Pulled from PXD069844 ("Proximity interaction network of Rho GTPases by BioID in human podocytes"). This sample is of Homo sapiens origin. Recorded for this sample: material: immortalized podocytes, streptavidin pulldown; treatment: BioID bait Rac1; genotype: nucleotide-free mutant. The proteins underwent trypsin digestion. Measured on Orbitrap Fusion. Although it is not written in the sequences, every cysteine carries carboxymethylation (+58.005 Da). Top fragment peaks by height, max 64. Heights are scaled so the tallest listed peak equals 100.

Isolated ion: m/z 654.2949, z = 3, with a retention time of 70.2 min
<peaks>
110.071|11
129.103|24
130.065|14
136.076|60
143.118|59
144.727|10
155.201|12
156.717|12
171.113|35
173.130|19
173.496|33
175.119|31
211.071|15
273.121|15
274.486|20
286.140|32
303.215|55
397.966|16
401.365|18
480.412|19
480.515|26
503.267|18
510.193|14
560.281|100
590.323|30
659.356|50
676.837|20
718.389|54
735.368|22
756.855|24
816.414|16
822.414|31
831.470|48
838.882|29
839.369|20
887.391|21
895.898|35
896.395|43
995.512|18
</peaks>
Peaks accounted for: imm(Y) (136.076), a2 (143.118), b2 (171.113), y1 (175.119), b3 (286.140), y2 (303.215), y5 (590.323), y6 (718.389), y12^2 (756.855), y7 (831.470), y14^2 (895.898), y14^2 iso1 (896.395)
Ranked matches:
1. VADYCENNYIQATDKR [confident]
Molecular formula: C82H125N23O31S
Mass error: -0.2 ppm
Matched intensity: 45%
Bonds covered: 8 of 15
From protein: Abl interactor 1 (ABI1, Q8IZP0)
Protein's organism: Homo sapiens